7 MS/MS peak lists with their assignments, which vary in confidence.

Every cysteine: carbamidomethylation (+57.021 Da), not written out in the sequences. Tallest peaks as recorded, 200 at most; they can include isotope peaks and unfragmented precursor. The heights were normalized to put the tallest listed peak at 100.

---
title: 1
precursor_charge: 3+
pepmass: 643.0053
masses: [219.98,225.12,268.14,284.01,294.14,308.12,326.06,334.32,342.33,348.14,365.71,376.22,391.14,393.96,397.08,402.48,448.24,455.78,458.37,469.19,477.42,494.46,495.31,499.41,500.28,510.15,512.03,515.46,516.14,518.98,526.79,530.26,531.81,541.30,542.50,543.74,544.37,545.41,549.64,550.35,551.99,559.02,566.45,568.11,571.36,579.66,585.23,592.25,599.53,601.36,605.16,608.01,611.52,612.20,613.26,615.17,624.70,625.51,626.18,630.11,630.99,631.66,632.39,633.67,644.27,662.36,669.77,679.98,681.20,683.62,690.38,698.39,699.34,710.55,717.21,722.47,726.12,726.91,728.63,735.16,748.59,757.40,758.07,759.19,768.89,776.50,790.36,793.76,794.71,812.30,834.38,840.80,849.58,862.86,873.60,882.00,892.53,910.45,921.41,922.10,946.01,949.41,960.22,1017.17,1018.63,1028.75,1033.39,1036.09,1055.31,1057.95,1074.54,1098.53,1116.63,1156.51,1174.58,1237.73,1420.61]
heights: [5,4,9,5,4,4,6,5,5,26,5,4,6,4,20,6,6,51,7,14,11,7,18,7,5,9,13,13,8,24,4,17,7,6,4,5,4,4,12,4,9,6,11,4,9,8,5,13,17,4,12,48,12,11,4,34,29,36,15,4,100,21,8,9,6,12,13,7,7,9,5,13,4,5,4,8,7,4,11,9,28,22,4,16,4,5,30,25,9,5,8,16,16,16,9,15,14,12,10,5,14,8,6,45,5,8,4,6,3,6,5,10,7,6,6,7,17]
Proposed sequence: QTIAGNILVGSFCAFSNK
Estimated confidence: firm
Molecular formula: C85H135N23O26S
Calculated monoisotopic mass: 1925.9669 Da
Precursor mass error: +14.1 ppm
Explained intensity: 29%
Measured neutral mass: 1925.994 Da
Order taken from the database: Q1-T2, I3-A4, G5-N6, G10-S11, N17-K18
Matched peaks: 348.14 y_3, 397.08 b_4-NH3, 455.78 b_9^2, 495.31 y_4, 518.98 b_11-H2O^2, 566.45 y_5, 585.23 b_6, 592.25 b_12-H2O^2, 601.36 b_12^2, 615.17 y_11^2, 698.39 b_7, 699.34 b_7 iso1, 757.40 y_14^2, 790.36 b_15^2, 834.38 b_16^2, 849.58 y_16^2, 873.60 y_7, 882.00 b_17-H2O^2, 892.53 b_9-H2O, 910.45 b_9, 1017.17 y_9, 1116.63 y_10

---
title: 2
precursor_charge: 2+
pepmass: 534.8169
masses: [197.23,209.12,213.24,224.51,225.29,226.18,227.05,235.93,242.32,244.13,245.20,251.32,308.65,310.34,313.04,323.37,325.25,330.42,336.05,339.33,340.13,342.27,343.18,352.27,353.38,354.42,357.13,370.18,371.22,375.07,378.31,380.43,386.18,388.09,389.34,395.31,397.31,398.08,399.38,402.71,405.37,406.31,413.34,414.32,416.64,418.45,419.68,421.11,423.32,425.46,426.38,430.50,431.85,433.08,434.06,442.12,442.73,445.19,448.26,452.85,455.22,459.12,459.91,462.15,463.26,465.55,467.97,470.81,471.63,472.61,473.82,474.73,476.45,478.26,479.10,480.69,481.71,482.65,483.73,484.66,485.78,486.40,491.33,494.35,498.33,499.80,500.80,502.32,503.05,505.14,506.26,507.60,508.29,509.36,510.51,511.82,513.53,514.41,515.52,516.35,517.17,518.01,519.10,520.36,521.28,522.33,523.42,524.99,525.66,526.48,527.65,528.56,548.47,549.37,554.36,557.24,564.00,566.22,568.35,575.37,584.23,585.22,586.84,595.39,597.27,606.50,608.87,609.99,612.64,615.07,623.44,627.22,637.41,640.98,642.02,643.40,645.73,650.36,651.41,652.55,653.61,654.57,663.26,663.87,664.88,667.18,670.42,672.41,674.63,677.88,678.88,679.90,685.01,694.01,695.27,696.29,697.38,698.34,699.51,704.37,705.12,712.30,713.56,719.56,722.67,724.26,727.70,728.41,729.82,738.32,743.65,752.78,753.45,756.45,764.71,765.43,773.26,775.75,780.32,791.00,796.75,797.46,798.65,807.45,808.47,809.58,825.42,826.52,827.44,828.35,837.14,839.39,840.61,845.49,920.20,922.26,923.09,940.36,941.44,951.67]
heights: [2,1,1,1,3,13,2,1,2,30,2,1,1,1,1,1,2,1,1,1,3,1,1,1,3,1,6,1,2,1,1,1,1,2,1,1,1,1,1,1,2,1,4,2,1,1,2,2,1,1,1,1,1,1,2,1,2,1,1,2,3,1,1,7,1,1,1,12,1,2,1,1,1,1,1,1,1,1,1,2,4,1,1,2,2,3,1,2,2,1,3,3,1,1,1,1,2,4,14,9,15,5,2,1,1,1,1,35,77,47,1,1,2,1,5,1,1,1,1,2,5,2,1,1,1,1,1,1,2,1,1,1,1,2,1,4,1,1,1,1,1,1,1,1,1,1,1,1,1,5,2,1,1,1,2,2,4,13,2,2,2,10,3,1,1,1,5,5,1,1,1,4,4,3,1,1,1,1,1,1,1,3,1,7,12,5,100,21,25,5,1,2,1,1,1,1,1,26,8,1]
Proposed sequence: KIEGFHIPK
Estimated confidence: fair
Not ruled out: KIEGFHLPK - speculative
Measured neutral mass: 1067.619 Da
Matched peaks for the first candidate: 226.18 y_2-H2O, 244.13 y_2, 340.13 y_3-NH3, 357.13 y_3, 470.81 y_8^2, 525.66 precursor-H2O^2, 575.37 b_5, 698.34 y_6, 699.51 y_6 iso1, 712.30 b_6, 797.46 a_7, 807.45 b_7-H2O, 808.47 b_7-NH3, 809.58 b_7-NH3 iso1, 825.42 b_7, 826.52 b_7 iso1, 827.44 y_7, 828.35 y_7 iso1, 940.36 y_8, 941.44 y_8 iso1

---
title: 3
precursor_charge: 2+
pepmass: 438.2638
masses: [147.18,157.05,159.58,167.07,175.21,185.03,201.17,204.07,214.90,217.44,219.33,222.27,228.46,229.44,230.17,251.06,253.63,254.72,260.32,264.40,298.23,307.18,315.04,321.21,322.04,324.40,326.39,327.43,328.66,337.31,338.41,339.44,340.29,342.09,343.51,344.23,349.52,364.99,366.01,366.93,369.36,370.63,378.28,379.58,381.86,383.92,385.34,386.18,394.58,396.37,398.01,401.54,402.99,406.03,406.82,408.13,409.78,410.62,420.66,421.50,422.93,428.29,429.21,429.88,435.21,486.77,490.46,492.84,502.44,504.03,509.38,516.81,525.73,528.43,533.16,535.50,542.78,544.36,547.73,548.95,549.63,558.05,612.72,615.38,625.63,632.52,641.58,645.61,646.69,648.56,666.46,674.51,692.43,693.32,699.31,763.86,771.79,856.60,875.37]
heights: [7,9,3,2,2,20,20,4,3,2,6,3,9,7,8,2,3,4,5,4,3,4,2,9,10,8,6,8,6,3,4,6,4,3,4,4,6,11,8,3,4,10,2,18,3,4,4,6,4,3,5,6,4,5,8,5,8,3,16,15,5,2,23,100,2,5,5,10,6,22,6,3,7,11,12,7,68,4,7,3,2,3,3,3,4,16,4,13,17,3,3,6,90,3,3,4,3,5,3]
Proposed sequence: no peptide assigned
Measured neutral mass: 874.513 Da

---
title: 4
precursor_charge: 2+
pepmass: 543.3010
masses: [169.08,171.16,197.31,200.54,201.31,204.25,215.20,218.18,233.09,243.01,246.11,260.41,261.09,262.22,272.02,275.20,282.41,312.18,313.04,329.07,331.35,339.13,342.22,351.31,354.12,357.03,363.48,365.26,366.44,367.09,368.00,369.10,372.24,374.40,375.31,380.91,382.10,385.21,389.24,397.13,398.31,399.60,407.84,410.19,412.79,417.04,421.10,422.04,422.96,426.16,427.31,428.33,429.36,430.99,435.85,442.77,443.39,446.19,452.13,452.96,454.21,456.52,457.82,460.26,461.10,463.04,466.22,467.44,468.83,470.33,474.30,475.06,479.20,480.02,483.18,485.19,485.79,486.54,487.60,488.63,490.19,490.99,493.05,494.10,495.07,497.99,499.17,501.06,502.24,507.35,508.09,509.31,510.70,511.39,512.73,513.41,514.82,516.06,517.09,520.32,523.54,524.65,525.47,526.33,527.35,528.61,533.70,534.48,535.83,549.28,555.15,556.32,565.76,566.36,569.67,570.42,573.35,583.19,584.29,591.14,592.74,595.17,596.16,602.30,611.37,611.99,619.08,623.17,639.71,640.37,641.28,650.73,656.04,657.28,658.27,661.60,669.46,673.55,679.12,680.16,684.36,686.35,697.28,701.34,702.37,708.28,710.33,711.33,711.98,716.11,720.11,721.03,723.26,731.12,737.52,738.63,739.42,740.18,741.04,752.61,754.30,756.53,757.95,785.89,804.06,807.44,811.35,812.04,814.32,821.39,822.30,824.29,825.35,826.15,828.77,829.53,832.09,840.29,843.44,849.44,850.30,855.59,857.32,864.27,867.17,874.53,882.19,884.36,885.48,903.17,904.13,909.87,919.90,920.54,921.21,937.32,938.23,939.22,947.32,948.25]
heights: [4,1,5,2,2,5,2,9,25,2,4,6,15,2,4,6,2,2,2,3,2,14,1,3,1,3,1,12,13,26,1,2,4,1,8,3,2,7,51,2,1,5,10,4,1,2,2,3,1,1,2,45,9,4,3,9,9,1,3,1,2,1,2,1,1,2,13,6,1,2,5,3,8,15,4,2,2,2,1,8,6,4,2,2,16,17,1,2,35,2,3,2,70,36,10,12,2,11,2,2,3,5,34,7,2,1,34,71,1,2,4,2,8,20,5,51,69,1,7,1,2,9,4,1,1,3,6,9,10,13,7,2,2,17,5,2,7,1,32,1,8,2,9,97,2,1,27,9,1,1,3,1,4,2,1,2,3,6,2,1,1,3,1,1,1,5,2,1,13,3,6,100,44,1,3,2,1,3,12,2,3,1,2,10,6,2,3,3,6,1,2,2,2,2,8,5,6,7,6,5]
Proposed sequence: EAAIQAINAGK
Estimated confidence: firm
Molecular formula: C46H80N14O16
Calculated monoisotopic mass: 1084.5877 Da
Precursor mass error: -0.2 ppm
Explained intensity: 28%
Measured neutral mass: 1084.587 Da
Order taken from the database: E1-A2, G10-K11
Matched peaks: 204.25 y_2, 272.02 b_3, 275.20 y_3, 367.09 b_4-H2O, 368.00 b_4-H2O iso1, 385.21 b_4, 389.24 y_4, 407.84 y_8^2, 443.39 y_9^2, 502.24 y_5, 513.41 b_5, 534.48 precursor-H2O^2, 566.36 b_6-H2O, 573.35 y_6, 584.29 b_6, 697.28 b_7, 701.34 y_7, 702.37 y_7 iso1, 811.35 b_8, 814.32 y_8, 885.48 y_9

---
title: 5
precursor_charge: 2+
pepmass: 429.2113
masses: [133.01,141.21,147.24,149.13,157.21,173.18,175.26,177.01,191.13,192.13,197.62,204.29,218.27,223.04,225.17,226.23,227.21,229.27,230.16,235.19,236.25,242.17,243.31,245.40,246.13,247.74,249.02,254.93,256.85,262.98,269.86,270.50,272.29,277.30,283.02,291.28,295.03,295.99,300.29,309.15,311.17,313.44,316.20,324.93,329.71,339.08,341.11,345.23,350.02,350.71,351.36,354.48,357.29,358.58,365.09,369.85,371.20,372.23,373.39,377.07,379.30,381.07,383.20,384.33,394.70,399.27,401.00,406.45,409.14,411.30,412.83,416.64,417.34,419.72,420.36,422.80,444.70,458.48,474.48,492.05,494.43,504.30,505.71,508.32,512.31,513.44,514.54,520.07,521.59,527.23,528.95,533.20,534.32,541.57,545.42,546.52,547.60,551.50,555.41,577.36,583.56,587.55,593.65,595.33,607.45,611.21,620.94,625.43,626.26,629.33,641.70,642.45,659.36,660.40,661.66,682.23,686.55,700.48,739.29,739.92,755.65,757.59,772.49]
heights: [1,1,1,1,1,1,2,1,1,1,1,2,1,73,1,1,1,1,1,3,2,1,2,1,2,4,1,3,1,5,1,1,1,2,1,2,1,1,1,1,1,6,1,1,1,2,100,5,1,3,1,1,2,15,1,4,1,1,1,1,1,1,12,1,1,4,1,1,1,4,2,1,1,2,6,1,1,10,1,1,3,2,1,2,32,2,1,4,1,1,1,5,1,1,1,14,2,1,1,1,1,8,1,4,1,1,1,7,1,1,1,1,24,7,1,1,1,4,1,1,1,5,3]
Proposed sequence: unassigned
Measured neutral mass: 856.408 Da

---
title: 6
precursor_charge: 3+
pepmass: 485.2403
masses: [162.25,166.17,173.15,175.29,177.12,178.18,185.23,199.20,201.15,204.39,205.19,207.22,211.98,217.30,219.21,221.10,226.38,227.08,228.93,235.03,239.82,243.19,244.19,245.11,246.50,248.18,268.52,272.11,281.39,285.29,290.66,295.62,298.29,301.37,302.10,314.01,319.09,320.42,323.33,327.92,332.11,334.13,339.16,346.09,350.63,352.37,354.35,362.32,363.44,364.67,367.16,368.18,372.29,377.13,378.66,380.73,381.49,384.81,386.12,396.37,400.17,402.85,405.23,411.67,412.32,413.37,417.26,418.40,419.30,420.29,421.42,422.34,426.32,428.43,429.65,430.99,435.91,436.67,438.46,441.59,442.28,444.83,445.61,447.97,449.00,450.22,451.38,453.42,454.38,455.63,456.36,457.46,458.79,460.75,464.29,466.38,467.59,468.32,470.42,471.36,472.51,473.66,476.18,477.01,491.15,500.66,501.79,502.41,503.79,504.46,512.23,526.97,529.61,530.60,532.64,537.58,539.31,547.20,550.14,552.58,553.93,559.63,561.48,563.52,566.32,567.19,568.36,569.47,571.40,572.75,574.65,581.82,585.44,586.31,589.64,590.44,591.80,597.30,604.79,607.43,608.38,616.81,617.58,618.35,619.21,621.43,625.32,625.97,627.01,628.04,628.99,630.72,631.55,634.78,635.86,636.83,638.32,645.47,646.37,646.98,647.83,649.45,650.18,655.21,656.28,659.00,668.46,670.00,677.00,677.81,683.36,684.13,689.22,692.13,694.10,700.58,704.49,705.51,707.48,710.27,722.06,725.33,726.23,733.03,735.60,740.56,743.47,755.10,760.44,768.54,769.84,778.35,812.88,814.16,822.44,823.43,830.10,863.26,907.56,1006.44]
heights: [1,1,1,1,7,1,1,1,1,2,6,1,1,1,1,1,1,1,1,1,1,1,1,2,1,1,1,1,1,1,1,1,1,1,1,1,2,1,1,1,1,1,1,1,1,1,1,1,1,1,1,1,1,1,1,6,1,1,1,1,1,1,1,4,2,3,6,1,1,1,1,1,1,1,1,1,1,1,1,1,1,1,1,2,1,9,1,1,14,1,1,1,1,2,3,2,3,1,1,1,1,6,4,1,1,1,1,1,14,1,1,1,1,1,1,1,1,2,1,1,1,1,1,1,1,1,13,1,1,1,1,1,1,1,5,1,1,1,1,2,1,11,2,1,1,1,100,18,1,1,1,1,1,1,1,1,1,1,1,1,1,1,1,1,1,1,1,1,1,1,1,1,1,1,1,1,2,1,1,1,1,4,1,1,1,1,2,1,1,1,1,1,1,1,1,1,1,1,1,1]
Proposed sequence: GFNEVFGHGFNTK
Estimated confidence: good
Molecular formula: C67H92N18O19
Calculated monoisotopic mass: 1452.6786 Da
Precursor mass error: +14.1 ppm
Explained intensity: 52%
Measured neutral mass: 1452.699 Da
Order taken from the database: G7-K13
Matched peaks: 177.12 a_2, 205.19 b_2, 380.73 y_7^2, 417.26 y_11^3, 447.97 b_4, 449.00 b_4 iso1, 454.38 y_8^2, 464.29 b_9-H2O^2, 466.38 y_12^3, 503.79 y_9^2, 547.20 b_5, 568.36 y_10^2, 625.32 y_11^2

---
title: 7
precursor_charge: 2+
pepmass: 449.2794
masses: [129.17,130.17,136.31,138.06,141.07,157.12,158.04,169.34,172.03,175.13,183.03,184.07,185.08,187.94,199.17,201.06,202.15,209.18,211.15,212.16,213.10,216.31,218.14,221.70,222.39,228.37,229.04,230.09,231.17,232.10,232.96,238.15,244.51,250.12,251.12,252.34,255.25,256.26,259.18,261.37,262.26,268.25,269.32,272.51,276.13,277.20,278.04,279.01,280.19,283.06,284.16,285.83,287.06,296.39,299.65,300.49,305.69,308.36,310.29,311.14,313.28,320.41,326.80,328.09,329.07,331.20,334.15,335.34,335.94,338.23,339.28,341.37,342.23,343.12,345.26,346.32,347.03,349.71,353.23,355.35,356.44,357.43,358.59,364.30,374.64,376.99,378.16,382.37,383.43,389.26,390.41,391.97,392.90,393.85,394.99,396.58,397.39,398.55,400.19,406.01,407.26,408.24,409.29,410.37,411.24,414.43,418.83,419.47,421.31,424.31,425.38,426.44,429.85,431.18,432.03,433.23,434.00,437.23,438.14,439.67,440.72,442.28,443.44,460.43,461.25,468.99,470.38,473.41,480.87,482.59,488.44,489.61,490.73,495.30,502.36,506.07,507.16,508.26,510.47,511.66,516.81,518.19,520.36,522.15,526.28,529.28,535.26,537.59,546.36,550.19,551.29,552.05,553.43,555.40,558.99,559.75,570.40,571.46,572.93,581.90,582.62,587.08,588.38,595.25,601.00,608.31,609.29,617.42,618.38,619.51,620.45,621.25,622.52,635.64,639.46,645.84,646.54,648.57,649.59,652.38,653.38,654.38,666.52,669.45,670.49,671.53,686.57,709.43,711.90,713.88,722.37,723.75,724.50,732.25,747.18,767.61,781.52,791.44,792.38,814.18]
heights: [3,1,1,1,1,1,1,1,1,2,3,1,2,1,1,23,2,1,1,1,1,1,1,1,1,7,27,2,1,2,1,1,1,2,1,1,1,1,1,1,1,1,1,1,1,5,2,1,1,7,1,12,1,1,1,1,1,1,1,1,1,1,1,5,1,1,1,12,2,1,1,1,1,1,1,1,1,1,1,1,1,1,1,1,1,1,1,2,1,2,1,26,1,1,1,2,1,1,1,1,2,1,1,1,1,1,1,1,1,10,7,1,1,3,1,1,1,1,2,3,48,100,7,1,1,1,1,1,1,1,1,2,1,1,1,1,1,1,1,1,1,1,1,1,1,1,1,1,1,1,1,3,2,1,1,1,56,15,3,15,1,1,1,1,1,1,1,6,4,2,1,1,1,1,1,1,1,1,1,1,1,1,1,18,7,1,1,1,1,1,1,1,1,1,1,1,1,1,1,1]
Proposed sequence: DLVKPLGR
Estimated confidence: firm
Molecular formula: C40H72N12O11
Calculated monoisotopic mass: 896.5444 Da
Precursor mass error: -0.1 ppm
Explained intensity: 60%
Measured neutral mass: 896.544 Da
Order taken from the database: P5-G7
Matched peaks: 175.13 y_1, 201.06 a_2, 229.04 b_2, 285.83 y_5^2, 328.09 b_3, 335.34 y_6^2, 391.97 y_7^2, 424.31 y_4-H2O, 442.28 y_4, 443.44 y_4 iso1, 570.40 y_5, 571.46 y_5 iso1, 669.45 y_6, 670.49 y_6 iso1

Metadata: The analysed material came from Oryza sativa. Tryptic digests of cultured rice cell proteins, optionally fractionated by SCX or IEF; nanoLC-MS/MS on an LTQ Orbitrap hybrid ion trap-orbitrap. Peptides were produced with trypsin as the protease. Spectra from LTQ Orbitrap. Expect fragment mass errors of up to 0.5 m/z.